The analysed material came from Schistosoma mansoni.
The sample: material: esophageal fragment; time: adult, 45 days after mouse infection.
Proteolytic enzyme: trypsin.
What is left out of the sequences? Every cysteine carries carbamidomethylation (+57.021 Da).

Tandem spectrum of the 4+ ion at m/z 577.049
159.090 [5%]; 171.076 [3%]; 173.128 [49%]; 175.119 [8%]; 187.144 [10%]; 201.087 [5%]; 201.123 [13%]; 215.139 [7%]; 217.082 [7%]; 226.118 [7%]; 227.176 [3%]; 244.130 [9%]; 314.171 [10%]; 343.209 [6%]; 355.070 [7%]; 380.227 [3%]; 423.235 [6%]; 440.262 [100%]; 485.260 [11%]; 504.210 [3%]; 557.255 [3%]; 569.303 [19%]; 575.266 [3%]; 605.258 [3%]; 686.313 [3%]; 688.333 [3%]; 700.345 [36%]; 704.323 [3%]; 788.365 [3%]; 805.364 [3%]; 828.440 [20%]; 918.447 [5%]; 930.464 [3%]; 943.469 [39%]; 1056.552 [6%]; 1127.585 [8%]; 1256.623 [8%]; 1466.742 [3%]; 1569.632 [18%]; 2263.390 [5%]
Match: TVTDTGFTLLEALDKMEPPAR (high)
Modifications: none
Calculated monoisotopic mass: 2304.1671 Da
Bond coverage: 12 of 20
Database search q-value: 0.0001
Observed mass: 2304.167 Da
Annotated peaks:
y1: 175.12
y3: 343.21
y4: 440.26
y5: 569.30
y6: 700.35
y7: 828.44
y8: 943.47
y9: 1056.55
y10: 1127.59
y11: 1256.62
b2: 201.12
b6: 575.27
y4-NH3: 423.24
b6-H2O: 557.26
b7-H2O: 704.32
b8-H2O: 805.36
b9-H2O: 918.45
a2: 173.13
internal TL-CO: 187.14
internal EA: 201.09
internal TL: 215.14
internal TD: 217.08
internal LL: 227.18
internal DK: 244.13
internal LEA: 314.17
internal DKME: 504.21